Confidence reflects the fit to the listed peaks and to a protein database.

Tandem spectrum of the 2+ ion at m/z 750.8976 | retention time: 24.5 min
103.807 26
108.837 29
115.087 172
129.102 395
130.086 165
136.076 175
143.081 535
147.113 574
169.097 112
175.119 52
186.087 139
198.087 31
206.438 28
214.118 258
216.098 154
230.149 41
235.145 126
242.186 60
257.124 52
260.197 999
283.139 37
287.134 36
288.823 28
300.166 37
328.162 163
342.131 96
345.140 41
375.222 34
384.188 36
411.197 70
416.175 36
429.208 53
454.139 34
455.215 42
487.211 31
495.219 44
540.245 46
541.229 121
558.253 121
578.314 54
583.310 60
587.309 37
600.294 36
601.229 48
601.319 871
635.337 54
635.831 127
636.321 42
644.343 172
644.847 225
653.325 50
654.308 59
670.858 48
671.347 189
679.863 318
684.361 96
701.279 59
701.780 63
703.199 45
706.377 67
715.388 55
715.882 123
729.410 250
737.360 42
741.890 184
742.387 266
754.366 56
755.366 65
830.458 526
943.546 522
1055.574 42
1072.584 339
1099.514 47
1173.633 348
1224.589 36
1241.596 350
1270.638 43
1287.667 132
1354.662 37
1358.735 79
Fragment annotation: 115.09 [a(2)] | 129.10 [y(1)-H2O] | 130.09 [y(1)-NH3] | 143.08 [b(2)] | 147.11 [y(1)] | 186.09 [int AN] | 198.09 [int NT-H2O] | 214.12 [b(3)] | 216.10 [int NT] | 230.15 [int TK] | 242.19 [y(2)-H2O] | 257.12 [int AAN] | 260.20 [y(2)] | 287.13 [int ANT] | 300.17 [a(4)] | 328.16 [b(4)] | 342.13 [int PED] | 345.14 [int NTE] | 375.22 [y(3)] | 411.20 [b(5)-H2O] | 416.18 [int ANTE] | 429.21 [b(5)] | 455.22 [int PEDI] | 540.25 [b(6)-H2O] | 541.23 [b(6)-NH3] | 558.25 [b(6)] | 578.31 [y(10)-H2O²⁺] | 583.31 [y(5)-H2O] | 601.32 [y(5)] | 635.34 [y(11)-H2O²⁺] | 635.83 [y(11)-NH3²⁺] | 644.34 [y(11)²⁺] | 644.85 [y(11)²⁺ isotope] | 653.33 [b(7)-H2O] | 654.31 [b(7)-NH3] | 670.86 [y(12)-H2O²⁺] | 671.35 [b(7)] | 679.86 [y(12)²⁺] | 706.38 [y(13)-H2O²⁺] | 715.39 [y(13)²⁺] | 729.41 [y(6)] | 741.89 [parent-H2O²⁺] | 742.39 [parent-NH3²⁺] | 754.37 [b(8)-H2O] | 755.37 [b(8)-NH3] | 830.46 [y(7)] | 943.55 [y(8)] | 1055.57 [y(9)-NH3] | 1072.58 [y(9)] | 1173.63 [y(10)] | 1224.59 [b(12)-NH3] | 1241.60 [b(12)] | 1270.64 [y(11)-NH3] | 1287.67 [y(11)] | 1354.66 [b(13)] | 1358.74 [y(12)]
Peptide candidates:
- AAANTELTKPEDIK (prob. 99%)
Chemical formula: C64H109N17O24 | Precursor error: -1.7 ppm | Matched intensity: 88% | Backbone bonds with an ion: 12 of 13 | Protein match: Amino acid ABC transporter substrate-binding protein, PAAT family (Pden_0716, A1AZY4) | Location: 127-140 | Protein's organism: Paracoccus denitrificans

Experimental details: This one is from Paracoccus denitrificans SD1. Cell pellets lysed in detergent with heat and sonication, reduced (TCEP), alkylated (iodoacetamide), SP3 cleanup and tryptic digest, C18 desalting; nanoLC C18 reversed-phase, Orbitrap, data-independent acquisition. Sample conditions: material: cells. Digest: trypsin. Precursors were fragmented using HCD; instrument: Orbitrap Exploris 480.